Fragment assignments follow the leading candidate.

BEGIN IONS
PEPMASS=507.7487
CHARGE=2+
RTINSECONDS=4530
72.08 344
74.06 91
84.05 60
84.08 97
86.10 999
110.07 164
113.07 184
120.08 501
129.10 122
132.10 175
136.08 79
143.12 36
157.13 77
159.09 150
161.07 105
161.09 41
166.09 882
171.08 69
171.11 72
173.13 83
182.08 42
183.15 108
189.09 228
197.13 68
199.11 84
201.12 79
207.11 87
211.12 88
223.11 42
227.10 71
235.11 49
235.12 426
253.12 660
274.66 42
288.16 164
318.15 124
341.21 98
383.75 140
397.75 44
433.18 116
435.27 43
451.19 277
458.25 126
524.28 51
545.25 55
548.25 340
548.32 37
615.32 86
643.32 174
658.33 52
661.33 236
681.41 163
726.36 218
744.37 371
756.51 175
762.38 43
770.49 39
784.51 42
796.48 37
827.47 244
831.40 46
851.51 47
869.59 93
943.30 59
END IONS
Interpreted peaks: y1 +F at 166.09; y2 +S at 253.12; b2 +HP at 235.12; b4 +TD at 451.19; b5 +P at 548.25; b6 +L at 661.33; b7 +T at 762.38; y2-18 at 235.11; b4-18 at 433.18; b6-18 at 643.32; b7-18 at 744.37; b8-18 at 831.40; internal TS-28 at 161.09; internal TS-18 at 171.08; internal PT-28 at 171.11; internal TS at 189.09; internal PT at 199.11; immonium T at 74.06; immonium L/I at 86.10; immonium H at 110.07; immonium F at 120.08
Peptide: HPTDPLTSF [99%]
PTMs: none; Calculated mass: 1013.4818 Da; Mass error: +1.0 ppm; Bond coverage: 6 of 8; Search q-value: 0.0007; Protein match: Protein THEMIS2 (THEMIS2, Q5TEJ8); Neutral mass: 1013.483 Da; Stretches of unproven order: H1-P2, T3-D4

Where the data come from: The sample originates from Homo sapiens. The sample: material: ovarian tumor tissue; clinical group: high-grade serous ovarian carcinoma; extract: MHC class I immunoprecipitated peptides (W6/32). These peptides were analyzed without prior protease digestion. Measurements were performed with Q Exactive HF as the instrument.